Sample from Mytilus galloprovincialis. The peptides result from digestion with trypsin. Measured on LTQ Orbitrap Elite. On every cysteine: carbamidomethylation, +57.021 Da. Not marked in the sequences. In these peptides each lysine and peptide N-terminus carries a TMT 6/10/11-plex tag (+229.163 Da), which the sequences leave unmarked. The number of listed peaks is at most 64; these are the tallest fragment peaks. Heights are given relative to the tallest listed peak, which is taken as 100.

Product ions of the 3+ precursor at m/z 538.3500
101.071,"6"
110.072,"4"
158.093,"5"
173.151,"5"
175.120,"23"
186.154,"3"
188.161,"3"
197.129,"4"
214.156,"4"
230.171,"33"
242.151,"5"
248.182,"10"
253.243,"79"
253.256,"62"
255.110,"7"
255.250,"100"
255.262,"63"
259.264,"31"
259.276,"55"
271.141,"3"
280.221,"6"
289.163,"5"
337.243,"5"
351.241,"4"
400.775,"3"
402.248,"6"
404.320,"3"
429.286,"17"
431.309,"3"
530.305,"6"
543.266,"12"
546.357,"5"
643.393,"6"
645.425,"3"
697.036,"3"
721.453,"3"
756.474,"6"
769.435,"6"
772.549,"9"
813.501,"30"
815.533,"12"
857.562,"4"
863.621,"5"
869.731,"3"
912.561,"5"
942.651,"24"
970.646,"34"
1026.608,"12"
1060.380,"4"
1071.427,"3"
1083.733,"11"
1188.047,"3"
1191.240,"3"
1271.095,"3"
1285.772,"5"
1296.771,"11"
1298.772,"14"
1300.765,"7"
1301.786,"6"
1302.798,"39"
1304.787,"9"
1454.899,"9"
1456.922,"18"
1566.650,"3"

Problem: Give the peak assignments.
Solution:
  101.071 Q immonium
  158.093 y1-NH3
  175.120 y1
  230.171 tag ion
  271.141 internal NVG
  289.163 y2
  351.241 b2^2
  400.775 b3^2
  402.248 y3
  429.286 b4^2
  530.305 y4
  643.393 y5
  756.474 y6
  772.549 a3
  813.501 y7
  857.562 b4
  912.561 y8
  942.651 a5
  970.646 b5
  1026.608 y9
  1083.733 b6

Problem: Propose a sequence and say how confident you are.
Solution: KNVGLIQLNR [99%]